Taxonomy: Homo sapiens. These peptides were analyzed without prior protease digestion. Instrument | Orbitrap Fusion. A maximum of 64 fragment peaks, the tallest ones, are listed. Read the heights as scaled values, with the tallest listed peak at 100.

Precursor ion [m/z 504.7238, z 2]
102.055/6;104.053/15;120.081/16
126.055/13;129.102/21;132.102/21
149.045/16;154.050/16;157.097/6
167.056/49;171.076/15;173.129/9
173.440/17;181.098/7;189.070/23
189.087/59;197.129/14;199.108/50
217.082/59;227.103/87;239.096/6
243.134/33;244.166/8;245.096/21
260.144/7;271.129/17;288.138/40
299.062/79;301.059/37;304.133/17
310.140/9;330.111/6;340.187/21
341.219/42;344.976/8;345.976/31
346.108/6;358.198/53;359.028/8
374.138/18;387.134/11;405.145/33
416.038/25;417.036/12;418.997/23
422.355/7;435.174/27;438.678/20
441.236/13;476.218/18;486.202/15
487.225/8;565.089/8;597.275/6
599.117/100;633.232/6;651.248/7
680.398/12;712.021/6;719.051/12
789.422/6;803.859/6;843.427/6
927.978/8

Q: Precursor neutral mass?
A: The value is 1007.433 Da, the product of (m/z − 1.00728) and 2.

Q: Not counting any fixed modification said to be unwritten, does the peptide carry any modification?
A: Yes - oxidation on M6.

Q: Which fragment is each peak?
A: 132.102 -> y1 +I; 358.198 -> y3 +PE; 217.082 -> b2 +SE; 405.145 -> b4 +MG; 651.248 -> b6 +VM[+15.9949]; 243.134 -> y2-H2O; 340.187 -> y3-H2O; 441.236 -> y4-CH4SO; 487.225 -> y4-H2O; 330.111 -> b3-H2O; 387.134 -> b4-H2O; 486.202 -> b5-H2O; 633.232 -> b6-H2O; 189.087 -> a2; 288.138 -> int. MGV; 304.133 -> int. GVM[+15.9949]; 374.138 -> int. M[+15.9949]PE; 435.174 -> int. MGVM[+15.9949]; 102.055 -> immonium E; 104.053 -> immonium M

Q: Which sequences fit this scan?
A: SEMGVM[+15.9949]PEI - 0.99

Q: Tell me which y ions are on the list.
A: y1 and y3.

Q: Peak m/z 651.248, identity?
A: The ion b6 accounts for m/z 651.248: the first 6 residues (SEMGVM), charge 1+.

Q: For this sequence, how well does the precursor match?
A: The error is +2.7 ppm relative to the theoretical m/z of 504.7225.

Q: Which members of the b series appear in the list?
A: b2, b4 and b6.